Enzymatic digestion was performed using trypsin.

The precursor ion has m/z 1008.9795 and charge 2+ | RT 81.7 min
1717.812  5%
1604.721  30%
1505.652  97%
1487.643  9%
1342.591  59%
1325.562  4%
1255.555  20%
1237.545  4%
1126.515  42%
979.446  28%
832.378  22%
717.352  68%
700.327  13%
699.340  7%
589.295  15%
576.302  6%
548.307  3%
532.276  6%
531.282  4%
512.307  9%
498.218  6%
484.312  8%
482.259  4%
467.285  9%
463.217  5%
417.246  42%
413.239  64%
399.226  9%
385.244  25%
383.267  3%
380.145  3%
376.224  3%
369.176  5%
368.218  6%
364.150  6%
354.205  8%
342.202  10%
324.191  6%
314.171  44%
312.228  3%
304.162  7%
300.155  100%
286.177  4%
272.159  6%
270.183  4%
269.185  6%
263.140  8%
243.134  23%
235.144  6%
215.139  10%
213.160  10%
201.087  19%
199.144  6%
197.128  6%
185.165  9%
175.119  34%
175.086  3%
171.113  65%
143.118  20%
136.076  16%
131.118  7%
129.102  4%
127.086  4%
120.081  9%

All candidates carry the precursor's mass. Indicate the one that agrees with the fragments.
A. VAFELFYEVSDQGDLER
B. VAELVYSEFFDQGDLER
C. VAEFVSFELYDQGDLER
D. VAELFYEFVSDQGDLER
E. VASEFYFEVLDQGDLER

Chosen: B (VAELVYSEFFDQGDLER).

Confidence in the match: 99%
Ion assignments: 300.16 b3 | 1505.65 y12 | 717.35 y6 | 171.11 b2 | 413.24 b4 | 1342.59 y11 | 314.17 internal AEL | 417.25 y3 | 1126.52 y9 | 175.12 y1 | 1604.72 y13 | 979.45 y8 | 385.24 a4 | 243.13 internal EL | 832.38 y7 | 1255.56 y10 | 143.12 a2 | 201.09 internal AE | 136.08 Imm-Y | 589.30 y5 | 700.33 y6-17 | 215.14 internal EL-28 | 213.16 internal LV | 342.20 internal ELV | 120.08 Imm-F | 185.17 internal LV-28 | 512.31 b5 | 1487.64 y12-18 | 484.31 a5 | 263.14 internal VY | 304.16 y2 | 699.34 y6-18 | 272.16 a3 | 324.19 internal ELV-18 | 235.14 internal VY-28 | 532.28 y4 | 364.15 internal SEF | 1717.81 y14 | 1237.55 y10-18 | 1325.56 y11-17 | 376.22 internal LVY | 380.15 internal YSE